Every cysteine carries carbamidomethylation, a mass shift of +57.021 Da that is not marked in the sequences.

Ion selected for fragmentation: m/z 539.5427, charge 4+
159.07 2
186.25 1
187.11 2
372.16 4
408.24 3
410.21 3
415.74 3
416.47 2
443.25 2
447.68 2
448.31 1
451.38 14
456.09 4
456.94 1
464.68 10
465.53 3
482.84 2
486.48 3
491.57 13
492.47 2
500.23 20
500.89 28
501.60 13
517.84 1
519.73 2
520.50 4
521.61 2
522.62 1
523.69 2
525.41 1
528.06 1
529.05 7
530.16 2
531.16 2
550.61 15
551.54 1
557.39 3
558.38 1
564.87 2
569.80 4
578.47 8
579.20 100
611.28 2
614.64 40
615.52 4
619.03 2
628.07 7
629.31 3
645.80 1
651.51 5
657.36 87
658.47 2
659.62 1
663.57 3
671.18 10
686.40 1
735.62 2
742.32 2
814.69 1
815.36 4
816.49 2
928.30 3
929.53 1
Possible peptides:
1. SVGKANEELAGVVAEVQKNGR (0.99)
PTMs: none; Formula: C90H155N29O32; Share of listed intensity explained: 72%; From protein: Arginase-1 (Arg1, Q61176); Observed mass: 2154.142 Da
Interpreted peaks:
579.20 y11 2+
657.36 y19 3+
614.64 y12 2+
500.23 b10 2+
550.61 y10 2+
451.38 y8 2+
671.18 y13 2+
464.68 b9 2+
578.47 b12 2+
628.07 b13 2+
529.05 b11 2+
815.36 b8
372.16 b4
415.74 y7 2+
663.57 b14 2+
928.30 b9
557.39 b6
408.24 b8 2+
187.11 b2
735.62 y14 2+
816.49 b8 isotope
558.38 b6 isotope

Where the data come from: Source organism: Mus musculus. Experimental condition: run type: fraction series; material: bone marrow-derived macrophage conditioned medium; medium: serum-free medium; time: 24 hours culture; extract: SDS-PAGE gel slices, in-gel trypsin digest. The protein sample was treated with trypsin for digestion. For these measurements the instrument was LTQ Orbitrap. Fragments were measured at unit resolution, so match them within 0.5 m/z.